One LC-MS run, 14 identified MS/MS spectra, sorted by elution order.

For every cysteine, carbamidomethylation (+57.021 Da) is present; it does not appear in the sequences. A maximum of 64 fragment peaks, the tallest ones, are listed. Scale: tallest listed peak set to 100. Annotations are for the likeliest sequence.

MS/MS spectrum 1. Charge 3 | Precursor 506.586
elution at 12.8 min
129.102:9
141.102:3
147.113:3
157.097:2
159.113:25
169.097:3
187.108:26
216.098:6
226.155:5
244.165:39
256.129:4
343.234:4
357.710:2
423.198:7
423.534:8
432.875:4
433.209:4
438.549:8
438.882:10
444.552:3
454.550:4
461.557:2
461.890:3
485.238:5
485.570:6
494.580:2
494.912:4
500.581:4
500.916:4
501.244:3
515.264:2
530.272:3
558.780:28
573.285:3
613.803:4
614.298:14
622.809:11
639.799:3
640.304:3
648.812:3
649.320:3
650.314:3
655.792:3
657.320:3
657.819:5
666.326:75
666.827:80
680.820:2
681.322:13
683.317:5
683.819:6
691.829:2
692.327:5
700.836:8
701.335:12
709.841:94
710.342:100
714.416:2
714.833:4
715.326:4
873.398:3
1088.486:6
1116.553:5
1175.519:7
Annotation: 147.113 y1 +K, 244.165 y2 +P, 343.234 y3 +V, 714.416 y6 +NKE, 357.710 y6(2+), 530.272 y9(2+) +SEE, 1116.553 y10 +G, 558.780 y10(2+), 622.809 y11(2+) +Q, 666.326 y12(2+) +S, 444.552 y12(3+), 709.841 y13(2+) +S, 187.108 b2 +VS, 1175.519 b11, 129.102 y1-H2O, 226.155 y2-H2O, 613.803 y11-H2O(2+), 614.298 y11-NH3(2+), 657.320 y12-H2O(2+), 657.819 y12-NH3(2+), 700.836 y13-H2O(2+), 701.335 y13-NH3(2+), 169.097 b2-H2O, 256.129 b3-H2O, 159.113 a2, 500.581 prec-H2O(3+), 500.916 prec-NH3(3+), 216.098 int(SQ), 666.827 y12(2+) iso1, 710.342 y13(2+) iso1
Likeliest peptide: VSSQGSEENKEVPK (confident, 99%)

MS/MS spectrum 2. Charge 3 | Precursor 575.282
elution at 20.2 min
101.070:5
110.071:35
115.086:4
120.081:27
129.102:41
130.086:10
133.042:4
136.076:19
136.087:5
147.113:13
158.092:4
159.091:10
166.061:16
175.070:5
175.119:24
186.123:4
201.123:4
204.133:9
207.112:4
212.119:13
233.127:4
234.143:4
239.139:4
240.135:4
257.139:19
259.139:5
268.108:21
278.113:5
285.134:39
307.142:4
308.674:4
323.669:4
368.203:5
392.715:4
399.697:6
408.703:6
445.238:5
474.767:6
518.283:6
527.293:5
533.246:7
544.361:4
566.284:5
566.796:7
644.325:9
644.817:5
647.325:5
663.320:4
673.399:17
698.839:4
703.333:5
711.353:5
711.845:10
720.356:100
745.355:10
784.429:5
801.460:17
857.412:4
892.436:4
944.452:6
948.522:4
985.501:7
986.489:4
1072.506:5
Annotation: 175.119 y1 +R, 857.412 y7, 944.452 y8 +S, 1072.506 y9 +Q, 720.356 y12(2+) +PNR, 285.134 b2 +FH, 158.092 y1-NH3, 259.139 y2-NH3, 663.320 y11-NH3(2+), 711.353 y12-H2O(2+), 711.845 y12-NH3(2+), 257.139 a2, 175.070 int(SS), 201.123 int(TV), 368.203 int(PNR), 101.070 immonium Q, 110.071 immonium H, 120.081 immonium F, 136.076 immonium Y
Likeliest peptide: FHPNRQSSMYTVTR (fairly confident, 90%)

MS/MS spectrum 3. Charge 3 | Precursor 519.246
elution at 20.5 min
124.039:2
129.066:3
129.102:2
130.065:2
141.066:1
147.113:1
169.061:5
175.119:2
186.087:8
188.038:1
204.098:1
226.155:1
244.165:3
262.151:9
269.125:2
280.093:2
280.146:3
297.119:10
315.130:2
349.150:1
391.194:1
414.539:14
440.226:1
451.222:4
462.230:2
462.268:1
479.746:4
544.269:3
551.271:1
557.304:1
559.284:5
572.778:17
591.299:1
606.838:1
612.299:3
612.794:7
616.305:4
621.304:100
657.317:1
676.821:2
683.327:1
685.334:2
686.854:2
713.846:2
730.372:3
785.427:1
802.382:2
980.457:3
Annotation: 175.119 y1 +R, 262.151 y2 +S, 391.194 y3 +E, 462.230 y4 +A, 559.284 y5 +P, 280.146 y5(2+), 616.305 y6 +G, 802.382 y7 +W, 479.746 y8(2+) +R, 544.269 y9(2+) +E, 572.778 y10(2+) +G, 621.304 y11(2+) +P, 414.539 y11(3+), 685.334 y12(2+) +Q, 713.846 y13(2+) +G, 315.130 b3 +EGQ, 612.299 y11-H2O(2+), 612.794 y11-NH3(2+), 676.821 y12-NH3(2+), 169.061 b2-H2O, 297.119 b3-H2O, 186.087 int(GQ), 440.226 int(PGER), 683.327 int(PGERWG)
Likeliest peptide: EGQPGERWGPAESR (confident, 99%)

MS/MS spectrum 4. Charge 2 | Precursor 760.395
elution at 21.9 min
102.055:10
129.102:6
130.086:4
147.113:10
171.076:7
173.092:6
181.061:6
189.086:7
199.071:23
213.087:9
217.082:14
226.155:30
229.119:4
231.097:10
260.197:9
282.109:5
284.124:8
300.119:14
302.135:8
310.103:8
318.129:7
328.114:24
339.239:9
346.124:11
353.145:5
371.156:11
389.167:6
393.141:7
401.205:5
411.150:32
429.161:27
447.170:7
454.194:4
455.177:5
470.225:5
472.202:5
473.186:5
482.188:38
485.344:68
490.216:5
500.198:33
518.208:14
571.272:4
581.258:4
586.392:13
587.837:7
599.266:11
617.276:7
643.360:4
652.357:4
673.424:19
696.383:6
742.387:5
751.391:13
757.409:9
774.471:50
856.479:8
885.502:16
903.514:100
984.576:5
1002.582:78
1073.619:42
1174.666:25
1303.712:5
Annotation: 147.113 y1 +K, 260.197 y2 +I, 485.344 y4 +PK, 586.392 y5 +T, 673.424 y6 +S, 774.471 y7 +T, 903.514 y8 +E, 1002.582 y9 +V, 1073.619 y10 +A, 1174.666 y11 +T, 587.837 y11(2+), 1303.712 y12 +E, 652.357 y12(2+), 217.082 b2 +ES, 346.124 b3 +E, 447.170 b4 +T, 518.208 b5 +A, 617.276 b6 +V, 129.102 y1-H2O, 130.086 y1-NH3, 885.502 y8-H2O, 984.576 y9-H2O, 199.071 b2-H2O, 328.114 b3-H2O, 429.161 b4-H2O, 500.198 b5-H2O, 599.266 b6-H2O, 102.055 a1, 189.086 a2, 318.129 a3, 490.216 a5, 751.391 prec-H2O(2+), 173.092 int(TA), 213.087 int(ET-H2O), 226.155 int(PK), 229.119 int(VE), 231.097 int(ET), 284.124 int(ETA-H2O), 302.135 int(ETA), 339.239 int(PKI), 389.167 int(SETA), 401.205 int(ETAV)
Likeliest peptide: ESETAVETSTPKIK (confident, 99%)

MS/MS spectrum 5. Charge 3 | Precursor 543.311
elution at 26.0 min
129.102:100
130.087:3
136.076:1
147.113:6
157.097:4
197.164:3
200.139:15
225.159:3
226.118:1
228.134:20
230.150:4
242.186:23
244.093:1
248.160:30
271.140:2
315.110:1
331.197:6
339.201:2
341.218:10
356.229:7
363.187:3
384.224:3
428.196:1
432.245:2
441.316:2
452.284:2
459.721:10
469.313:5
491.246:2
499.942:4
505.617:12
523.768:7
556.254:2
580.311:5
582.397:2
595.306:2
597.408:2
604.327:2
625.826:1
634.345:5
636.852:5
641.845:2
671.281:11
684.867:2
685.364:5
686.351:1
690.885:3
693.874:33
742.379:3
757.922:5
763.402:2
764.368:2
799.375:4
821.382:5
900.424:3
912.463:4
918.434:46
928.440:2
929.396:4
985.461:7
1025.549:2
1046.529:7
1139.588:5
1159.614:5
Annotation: 147.113 y1 +K, 248.160 y2 +T, 363.187 y3 +D, 491.246 y4 +Q, 604.327 y5 +L, 764.368 y6 +C, 821.382 y7 +G, 918.434 y8 +P, 459.721 y8(2+), 1046.529 y9 +K, 523.768 y9(2+), 1159.614 y10 +L, 580.311 y10(2+), 636.852 y11(2+) +I, 693.874 y12(2+) +N, 757.922 y13(2+) +K, 505.617 y13(3+), 242.186 b2 +LK, 356.229 b3 +N, 469.313 b4 +I, 582.397 b5 +L, 690.885 b12(2+), 129.102 y1-H2O, 130.087 y1-NH3, 230.150 y2-H2O, 900.424 y8-H2O, 684.867 y12-H2O(2+), 685.364 y12-NH3(2+), 225.159 b2-NH3, 339.201 b3-NH3, 452.284 b4-NH3, 441.316 a4, 200.139 int(NI-CO), 228.134 int(NI), 244.093 int(QD), 315.110 int(PGC), 341.218 int(NIL), 428.196 int(PGCL), 556.254 int(PGCLQ), 671.281 int(PGCLQD)
Likeliest peptide: LKNILKPGCLQDTK (confident, 99%)

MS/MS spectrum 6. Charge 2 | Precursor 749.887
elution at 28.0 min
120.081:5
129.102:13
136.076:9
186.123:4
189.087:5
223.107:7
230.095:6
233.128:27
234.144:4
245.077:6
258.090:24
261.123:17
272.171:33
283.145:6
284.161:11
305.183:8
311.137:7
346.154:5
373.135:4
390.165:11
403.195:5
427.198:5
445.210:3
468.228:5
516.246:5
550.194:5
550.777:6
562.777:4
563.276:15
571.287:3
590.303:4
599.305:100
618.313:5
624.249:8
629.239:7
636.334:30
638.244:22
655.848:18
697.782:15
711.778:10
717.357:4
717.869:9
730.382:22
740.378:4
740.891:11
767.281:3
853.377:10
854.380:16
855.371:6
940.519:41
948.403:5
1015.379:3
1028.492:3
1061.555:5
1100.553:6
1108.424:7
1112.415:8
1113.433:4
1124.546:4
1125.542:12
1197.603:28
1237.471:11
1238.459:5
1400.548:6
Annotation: 234.144 y2 +SK, 305.183 y3 +A, 730.382 y7, 940.519 y9 +PL, 1100.553 y10 +C, 550.777 y10(2+), 1197.603 y11 +P, 599.305 y11(2+), 655.848 y12(2+) +L, 189.087 b2 +TS, 129.102 y1-H2O, 590.303 y11-H2O(2+), 284.161 b3-H2O, 1061.555 b10-H2O, 468.228 int(LPCP)
Likeliest peptide: TSLPCPLPGRDASK (confident, 99%)

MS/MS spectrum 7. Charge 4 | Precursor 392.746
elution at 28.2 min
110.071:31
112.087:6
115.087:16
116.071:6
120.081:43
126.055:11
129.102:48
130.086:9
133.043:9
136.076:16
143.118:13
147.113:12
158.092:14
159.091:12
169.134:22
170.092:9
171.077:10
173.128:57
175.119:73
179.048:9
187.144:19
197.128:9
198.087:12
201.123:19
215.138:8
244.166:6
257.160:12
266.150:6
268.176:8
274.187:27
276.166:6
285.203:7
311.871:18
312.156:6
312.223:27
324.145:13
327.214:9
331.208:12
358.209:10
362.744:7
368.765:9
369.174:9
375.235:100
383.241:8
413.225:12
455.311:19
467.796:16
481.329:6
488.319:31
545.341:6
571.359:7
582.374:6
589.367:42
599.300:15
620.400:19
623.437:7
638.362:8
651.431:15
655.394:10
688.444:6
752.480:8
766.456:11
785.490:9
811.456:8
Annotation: 175.119 y1 +R, 274.187 y2 +V, 375.235 y3 +T, 488.319 y4 +I, 589.367 y5 +T, 785.490 y7 +PV, 620.400 y11(2+), 655.394 b6, 158.092 y1-NH3, 257.160 y2-NH3, 358.209 y3-NH3, 571.359 y5-H2O, 198.087 b2-H2O, 312.156 b3-NH3, 369.174 b4-NH3, 638.362 b6-NH3, 766.456 b7-NH3, 383.241 b7-H2O(2+), 327.214 int(GIR), 455.311 int(GIRK), 112.087 immonium R-NH3
Likeliest peptide: QSLGIRKPVTITVR (confident, 99%)

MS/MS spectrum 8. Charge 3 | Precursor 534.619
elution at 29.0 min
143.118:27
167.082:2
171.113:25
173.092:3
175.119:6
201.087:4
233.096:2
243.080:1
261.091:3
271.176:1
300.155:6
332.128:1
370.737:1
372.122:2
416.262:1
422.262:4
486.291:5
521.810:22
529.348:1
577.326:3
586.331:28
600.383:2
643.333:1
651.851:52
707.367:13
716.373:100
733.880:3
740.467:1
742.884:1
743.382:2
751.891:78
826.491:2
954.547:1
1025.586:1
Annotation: 175.119 y1 +R, 416.262 y3 +QL, 529.348 y4 +L, 600.383 y5 +A, 422.262 y7(2+) +SR, 486.291 y8(2+) +Q, 521.810 y9(2+) +A, 586.331 y10(2+) +E, 651.851 y11(2+) +M, 716.373 y12(2+) +E, 751.891 y13(2+) +A, 171.113 b2 +VA, 300.155 b3 +E, 271.176 y2-NH3, 826.491 y7-NH3, 954.547 y8-NH3, 1025.586 y9-NH3, 577.326 y10-H2O(2+), 643.333 y11-NH3(2+), 707.367 y12-H2O(2+), 742.884 y13-H2O(2+), 743.382 y13-NH3(2+), 143.118 a2, 173.092 int(AE-CO), 201.087 int(AE), 233.096 int(EM-CO), 243.080 int(EM-H2O), 261.091 int(EM), 332.128 int(AEM)
Likeliest peptide: VAEMEAQSRALQLR (confident, 99%)

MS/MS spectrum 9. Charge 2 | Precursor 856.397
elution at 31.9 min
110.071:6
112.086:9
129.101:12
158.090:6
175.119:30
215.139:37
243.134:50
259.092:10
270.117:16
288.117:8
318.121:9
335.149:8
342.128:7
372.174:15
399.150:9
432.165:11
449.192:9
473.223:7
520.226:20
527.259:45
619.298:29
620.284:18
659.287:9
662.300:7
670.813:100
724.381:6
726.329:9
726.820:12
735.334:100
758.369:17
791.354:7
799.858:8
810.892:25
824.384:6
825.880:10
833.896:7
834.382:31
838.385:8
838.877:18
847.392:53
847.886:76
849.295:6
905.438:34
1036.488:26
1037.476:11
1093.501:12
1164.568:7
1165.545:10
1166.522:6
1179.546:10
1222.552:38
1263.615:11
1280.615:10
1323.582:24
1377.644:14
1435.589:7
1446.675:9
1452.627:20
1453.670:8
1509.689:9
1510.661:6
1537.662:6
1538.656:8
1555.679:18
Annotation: 175.119 y1 +R, 335.149 y2 +C, 449.192 y3 +N, 520.226 y4 +A, 619.298 y5 +V, 527.259 y8(2+) +MFR, 620.284 y10(2+) +GE, 670.813 y11(2+) +T, 735.334 y12(2+) +E, 799.858 y13(2+) +E, 243.134 b2 +LE, 372.174 b3 +E, 473.223 b4 +T, 659.287 b6 +GE, 1093.501 b9 +MFR, 1263.615 b11 +VA, 1377.644 b12 +N, 1537.662 b13 +C, 158.090 y1-NH3, 318.121 y2-NH3, 432.165 y3-NH3, 758.369 y6-NH3, 905.438 y7-NH3, 1036.488 y8-NH3, 1222.552 y10-NH3, 1323.582 y11-NH3, 662.300 y11-NH3(2+), 1452.627 y12-NH3, 726.329 y12-H2O(2+), 726.820 y12-NH3(2+), 215.139 a2, 1509.689 a13, 847.392 prec-H2O(2+), 847.886 prec-NH3(2+), 259.092 int(EE), 288.117 int(ETG), 112.086 immonium R-NH3, 1538.656 b13 iso1
Likeliest peptide: LEETGEMFRVANCR (confident, 99%)

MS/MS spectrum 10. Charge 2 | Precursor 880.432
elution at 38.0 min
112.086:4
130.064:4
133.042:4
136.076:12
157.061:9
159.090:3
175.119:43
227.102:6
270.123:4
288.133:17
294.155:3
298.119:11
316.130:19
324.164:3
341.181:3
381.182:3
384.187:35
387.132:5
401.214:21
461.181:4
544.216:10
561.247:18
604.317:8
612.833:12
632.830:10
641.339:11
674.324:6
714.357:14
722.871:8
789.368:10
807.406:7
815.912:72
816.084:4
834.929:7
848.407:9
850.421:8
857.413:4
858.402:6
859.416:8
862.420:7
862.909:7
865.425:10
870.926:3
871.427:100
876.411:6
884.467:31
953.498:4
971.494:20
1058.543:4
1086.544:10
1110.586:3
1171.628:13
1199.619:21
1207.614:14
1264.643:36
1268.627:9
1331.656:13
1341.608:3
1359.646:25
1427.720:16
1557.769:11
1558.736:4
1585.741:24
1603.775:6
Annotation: 175.119 y1 +R, 401.214 y3 +PE, 561.247 y4 +C, 674.324 y5 +L, 884.467 y7 +PL, 971.494 y8 +S, 612.833 y10(2+) +PR, 641.339 y11(2+) +G, 722.871 y12(2+) +Y, 815.912 y13(2+) +W, 316.130 b2 +EW, 789.368 b6, 1086.544 b9 +SPL, 1199.619 b10 +L, 1359.646 b11 +C, 1585.741 b13 +PE, 384.187 y3-NH3, 544.216 y4-NH3, 1207.614 y10-NH3, 604.317 y10-NH3(2+), 1264.643 y11-NH3, 632.830 y11-NH3(2+), 1427.720 y12-NH3, 714.357 y12-NH3(2+), 807.406 y13-NH3(2+), 298.119 b2-H2O, 461.181 b3-H2O, 288.133 a2, 1058.543 a9, 1171.628 a10, 1331.656 a11, 871.427 prec-H2O(2+), 227.102 int(PE), 387.132 int(CPE), 112.086 immonium R-NH3, 133.042 immonium C(cam), 136.076 immonium Y, 159.090 immonium W
Likeliest peptide: EWYGPRSPLLCPER (confident, 99%)

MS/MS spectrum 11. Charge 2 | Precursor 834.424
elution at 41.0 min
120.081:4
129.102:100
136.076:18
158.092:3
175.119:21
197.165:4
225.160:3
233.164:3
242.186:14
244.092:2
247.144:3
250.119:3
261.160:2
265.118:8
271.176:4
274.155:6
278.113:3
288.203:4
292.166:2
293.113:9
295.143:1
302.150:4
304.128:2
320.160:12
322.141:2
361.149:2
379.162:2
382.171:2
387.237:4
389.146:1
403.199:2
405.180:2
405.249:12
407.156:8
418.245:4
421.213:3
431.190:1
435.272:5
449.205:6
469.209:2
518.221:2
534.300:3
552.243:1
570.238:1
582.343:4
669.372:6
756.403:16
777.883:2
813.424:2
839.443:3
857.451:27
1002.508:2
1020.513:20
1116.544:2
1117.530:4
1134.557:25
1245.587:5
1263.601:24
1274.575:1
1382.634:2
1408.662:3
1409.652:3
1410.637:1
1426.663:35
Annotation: 175.119 y1 +R, 288.203 y2 +I, 435.272 y3 +F, 582.343 y4 +F, 669.372 y5 +S, 756.403 y6 +S, 857.451 y7 +T, 1020.513 y8 +Y, 1134.557 y9 +N, 1263.601 y10 +E, 1426.663 y11 +Y, 777.883 y12(2+) +K, 242.186 b2 +LK, 405.249 b3 +Y, 158.092 y1-NH3, 271.176 y2-NH3, 418.245 y3-NH3, 839.443 y7-H2O, 1002.508 y8-H2O, 1116.544 y9-H2O, 1117.530 y9-NH3, 1245.587 y10-H2O, 1408.662 y11-H2O, 225.160 b2-NH3, 387.237 b3-H2O, 233.164 int(FI-CO), 244.092 int(EN), 250.119 int(NY-CO), 261.160 int(FI), 265.118 int(YT), 278.113 int(NY), 292.166 int(KY), 293.113 int(YE), 295.143 int(FF), 304.128 int(SSF-H2O), 322.141 int(SSF), 361.149 int(NYT-H2O), 379.162 int(NYT), 389.146 int(YEN-H2O), 407.156 int(YEN), 469.209 int(SSFF), 120.081 immonium F, 136.076 immonium Y
Likeliest peptide: LKYENYTSSFFIR (confident, 99%)

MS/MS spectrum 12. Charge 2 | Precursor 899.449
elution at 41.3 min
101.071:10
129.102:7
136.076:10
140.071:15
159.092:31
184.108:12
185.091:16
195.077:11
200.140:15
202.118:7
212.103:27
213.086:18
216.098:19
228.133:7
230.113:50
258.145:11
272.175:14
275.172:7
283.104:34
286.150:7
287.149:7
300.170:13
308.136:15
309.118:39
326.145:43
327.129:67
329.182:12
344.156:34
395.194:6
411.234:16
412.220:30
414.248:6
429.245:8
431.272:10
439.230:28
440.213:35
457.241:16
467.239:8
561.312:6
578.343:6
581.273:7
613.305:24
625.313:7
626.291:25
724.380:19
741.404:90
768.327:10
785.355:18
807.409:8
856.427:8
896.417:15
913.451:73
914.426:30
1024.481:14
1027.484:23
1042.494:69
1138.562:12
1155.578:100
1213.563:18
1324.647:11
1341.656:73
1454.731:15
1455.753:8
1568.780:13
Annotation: 275.172 y2 +QK, 431.272 y3 +R, 578.343 y4 +F, 741.404 y5 +Y, 856.427 y6 +D, 913.451 y7 +G, 1042.494 y8 +E, 1155.578 y9 +L, 1341.656 y10 +W, 1454.731 y11 +L, 1568.780 y12 +N, 230.113 b2 +QT, 344.156 b3 +N, 457.241 b4 +L, 129.102 y1-H2O, 258.145 y2-NH3, 414.248 y3-NH3, 561.312 y4-NH3, 724.380 y5-NH3, 896.417 y7-NH3, 1024.481 y8-H2O, 212.103 b2-H2O, 213.086 b2-NH3, 326.145 b3-H2O, 327.129 b3-NH3, 439.230 b4-H2O, 440.213 b4-NH3, 625.313 b5-H2O, 626.291 b5-NH3, 101.071 a1, 202.118 a2, 429.245 a4, 200.140 int(NL-CO), 216.098 int(TN), 228.133 int(NL), 272.175 int(LW-CO), 300.170 int(LW), 329.182 int(TNL), 467.239 int(YFR), 136.076 immonium Y, 159.092 immonium W
Likeliest peptide: QTNLWLEGDYFRQK (confident, 99%)

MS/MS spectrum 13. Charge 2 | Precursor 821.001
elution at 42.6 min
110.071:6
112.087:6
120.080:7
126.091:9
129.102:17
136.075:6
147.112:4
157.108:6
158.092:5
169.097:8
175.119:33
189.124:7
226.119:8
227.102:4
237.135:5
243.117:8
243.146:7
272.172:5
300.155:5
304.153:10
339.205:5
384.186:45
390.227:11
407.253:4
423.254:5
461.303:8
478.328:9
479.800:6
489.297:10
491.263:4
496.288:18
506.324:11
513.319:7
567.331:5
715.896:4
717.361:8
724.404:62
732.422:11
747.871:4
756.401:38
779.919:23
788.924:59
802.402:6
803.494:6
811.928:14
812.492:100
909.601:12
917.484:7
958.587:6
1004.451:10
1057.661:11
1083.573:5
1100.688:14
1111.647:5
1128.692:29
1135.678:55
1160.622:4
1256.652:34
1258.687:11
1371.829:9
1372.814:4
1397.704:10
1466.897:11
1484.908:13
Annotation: 175.119 y1 +R, 513.319 y4 +PLQ, 909.601 y8, 1135.678 y10 +PE, 1371.829 y12 +HV, 1484.908 y13 +L, 407.253 b3 +RLH, 506.324 b4 +V, 732.422 b6 +PE, 423.254 b7(2+) +L, 958.587 b8 +L, 479.800 b8(2+), 1057.661 b9 +V, 1128.692 b10 +A, 1466.897 b13 +PLQ, 157.108 y1-H2O, 158.092 y1-NH3, 496.288 y4-NH3, 567.331 y5-NH3, 390.227 b3-NH3, 489.297 b4-NH3, 1111.647 b10-NH3, 478.328 a4, 812.492 prec-NH3(2+), 169.097 int(AP), 237.135 int(HV), 339.205 int(PLQ), 110.071 immonium H, 112.087 immonium R-NH3
Likeliest peptide: RLHVPELLVAPLQR (confident, 99%)

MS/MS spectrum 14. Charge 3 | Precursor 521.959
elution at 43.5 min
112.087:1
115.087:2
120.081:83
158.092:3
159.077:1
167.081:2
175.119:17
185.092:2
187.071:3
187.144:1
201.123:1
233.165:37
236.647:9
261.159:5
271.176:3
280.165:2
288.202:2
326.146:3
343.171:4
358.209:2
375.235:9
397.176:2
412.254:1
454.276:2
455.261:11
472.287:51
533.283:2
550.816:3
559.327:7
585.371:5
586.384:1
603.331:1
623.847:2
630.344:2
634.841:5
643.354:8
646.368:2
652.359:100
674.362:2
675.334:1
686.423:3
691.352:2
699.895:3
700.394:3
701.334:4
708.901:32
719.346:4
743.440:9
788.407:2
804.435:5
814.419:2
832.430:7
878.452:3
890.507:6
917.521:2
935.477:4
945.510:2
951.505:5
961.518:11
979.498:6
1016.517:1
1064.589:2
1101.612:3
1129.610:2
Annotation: 175.119 y1 +R, 288.202 y2 +L, 375.235 y3 +S, 472.287 y4 +P, 236.647 y4(2+), 585.371 y5 +L, 686.423 y6 +T, 743.440 y7 +G, 890.507 y8 +F, 559.327 y10(2+) +RA, 623.847 y11(2+) +E, 652.359 y12(2+) +G, 708.901 y13(2+) +L, 261.159 b2 +FL, 674.362 b6, 878.452 b8 +FG, 979.498 b9 +T, 158.092 y1-NH3, 271.176 y2-NH3, 358.209 y3-NH3, 454.276 y4-H2O, 455.261 y4-NH3, 550.816 y10-NH3(2+), 643.354 y12-H2O(2+), 699.895 y13-H2O(2+), 700.394 y13-NH3(2+), 233.165 a2, 646.368 a6, 951.505 a9, 159.077 int(GT), 167.081 int(PS-H2O), 185.092 int(PS), 187.071 int(GE), 201.123 int(SL), 343.171 int(GER), 112.087 immonium R-NH3, 120.081 immonium F
Likeliest peptide: FLGERAFGTLPSLR (confident, 99%)

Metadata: Sample details: run type: standard. Fragmentation used: HCD. These are synthetic peptides, not a digest.